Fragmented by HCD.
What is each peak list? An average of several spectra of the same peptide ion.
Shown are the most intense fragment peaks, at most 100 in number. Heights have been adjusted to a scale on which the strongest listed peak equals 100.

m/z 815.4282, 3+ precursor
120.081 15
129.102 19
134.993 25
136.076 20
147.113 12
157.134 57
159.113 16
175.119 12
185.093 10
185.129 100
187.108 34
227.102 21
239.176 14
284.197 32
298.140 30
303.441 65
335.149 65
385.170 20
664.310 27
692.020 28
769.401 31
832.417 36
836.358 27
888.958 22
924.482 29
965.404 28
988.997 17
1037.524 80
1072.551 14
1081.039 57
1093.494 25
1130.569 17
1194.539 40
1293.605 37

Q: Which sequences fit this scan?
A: ALVSPEAIGSLIVTKEGDTLDC(+57.02)R
Estimated confidence: very high, 99%

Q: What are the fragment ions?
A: 185.129: b2, 1037.524: y19²⁺, 335.149: y2, 1081.039: y20²⁺, 157.134: a2, 1194.539: y10, 1293.605: y11, 832.417: y15²⁺, 187.108: int VS, 284.197: b3, 298.140: int PEA, 924.482: y17²⁺, 965.404: y8, 664.310: y5, 836.358: y7, 1093.494: y9, 888.958: y16²⁺, 227.102: int PE, 385.170: int SPEA, 988.997: y18²⁺, 1130.569: y21²⁺, 159.113: int VS-CO, 175.119: y1, 185.093: int SP

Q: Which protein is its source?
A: Uncharacterized lipoprotein YedD (yedD, P31063), residues 46 to 68.